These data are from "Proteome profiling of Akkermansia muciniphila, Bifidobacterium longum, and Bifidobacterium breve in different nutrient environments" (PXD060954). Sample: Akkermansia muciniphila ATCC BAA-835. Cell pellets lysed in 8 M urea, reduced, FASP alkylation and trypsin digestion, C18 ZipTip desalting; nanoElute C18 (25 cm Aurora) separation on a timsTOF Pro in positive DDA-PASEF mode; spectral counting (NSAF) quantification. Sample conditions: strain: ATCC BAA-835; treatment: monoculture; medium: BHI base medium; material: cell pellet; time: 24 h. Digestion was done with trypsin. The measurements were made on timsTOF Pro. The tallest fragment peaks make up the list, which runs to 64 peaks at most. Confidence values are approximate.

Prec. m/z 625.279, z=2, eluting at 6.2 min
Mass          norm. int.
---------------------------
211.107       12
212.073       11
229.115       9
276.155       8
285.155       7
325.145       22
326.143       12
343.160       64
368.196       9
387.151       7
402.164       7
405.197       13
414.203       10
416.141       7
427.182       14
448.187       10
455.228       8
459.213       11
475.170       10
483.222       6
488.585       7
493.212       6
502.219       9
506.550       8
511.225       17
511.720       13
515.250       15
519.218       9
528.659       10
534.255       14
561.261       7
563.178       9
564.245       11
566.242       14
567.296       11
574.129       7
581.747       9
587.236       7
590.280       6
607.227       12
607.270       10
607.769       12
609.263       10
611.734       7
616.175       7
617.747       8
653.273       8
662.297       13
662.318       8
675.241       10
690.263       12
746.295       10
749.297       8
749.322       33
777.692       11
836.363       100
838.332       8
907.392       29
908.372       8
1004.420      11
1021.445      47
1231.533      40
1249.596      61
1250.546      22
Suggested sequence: EVNASSEQEEK, near certain
Theoretical neutral mass: 1248.5470 Da; Explained intensity: 45%; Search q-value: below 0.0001; Source protein: Ankyrin (Amuc_1063, B2UR04); Protein positions: 54-64; Species: Akkermansia muciniphila; Observed mass: 1248.543 Da
Annotation: 276.155 y2, 405.197 y3, 662.297 y5, 749.322 y6, 836.363 y7, 907.392 y8, 1021.445 y9, 511.225 y9²⁺, 229.115 b2, 343.160 b3, 414.203 b4, 515.250 y4-H2O, 1004.420 y9-NH3, 502.219 y9-H2O²⁺, 211.107 b2-H2O, 325.145 b3-H2O, 483.222 b5-H2O, 285.155 int. VNA, 387.151 int. EQE